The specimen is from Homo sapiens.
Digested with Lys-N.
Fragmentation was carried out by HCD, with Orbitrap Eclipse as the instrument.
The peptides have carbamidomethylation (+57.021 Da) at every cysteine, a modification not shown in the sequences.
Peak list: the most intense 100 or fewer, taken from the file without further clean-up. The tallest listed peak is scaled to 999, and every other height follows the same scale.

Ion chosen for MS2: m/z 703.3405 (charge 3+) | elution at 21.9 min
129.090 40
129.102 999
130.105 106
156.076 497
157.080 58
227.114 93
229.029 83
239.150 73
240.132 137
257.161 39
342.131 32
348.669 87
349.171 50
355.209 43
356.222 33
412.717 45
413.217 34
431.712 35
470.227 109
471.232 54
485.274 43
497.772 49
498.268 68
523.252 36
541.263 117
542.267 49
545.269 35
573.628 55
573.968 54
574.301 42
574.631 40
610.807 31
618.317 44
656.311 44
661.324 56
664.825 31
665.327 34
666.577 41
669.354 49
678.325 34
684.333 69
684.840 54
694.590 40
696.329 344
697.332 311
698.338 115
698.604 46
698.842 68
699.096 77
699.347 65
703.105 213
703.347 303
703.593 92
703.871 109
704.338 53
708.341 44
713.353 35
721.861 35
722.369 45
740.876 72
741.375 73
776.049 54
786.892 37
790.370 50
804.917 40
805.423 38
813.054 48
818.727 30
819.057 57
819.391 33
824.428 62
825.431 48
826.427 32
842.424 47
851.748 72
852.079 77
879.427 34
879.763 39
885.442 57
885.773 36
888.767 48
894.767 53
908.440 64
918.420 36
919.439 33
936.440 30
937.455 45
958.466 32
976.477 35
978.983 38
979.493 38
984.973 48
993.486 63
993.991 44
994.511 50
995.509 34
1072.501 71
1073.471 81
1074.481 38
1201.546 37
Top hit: KAQHQDPGLGGTQEGARGEAT (fairly confident, 90%)
Modified residues: none | Monoisotopic mass: 2107.0043 Da | Mass error: -2.2 ppm | Bond coverage: 6 of 20 | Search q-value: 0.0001
Peaks accounted for:
m/z 431.712: b8^2+
m/z 545.269: b11^2+
m/z 661.324: y7
m/z 708.341: b6
m/z 790.370: y8
m/z 918.420: y9
m/z 958.466: b9-NH3
m/z 1072.501: b11-NH3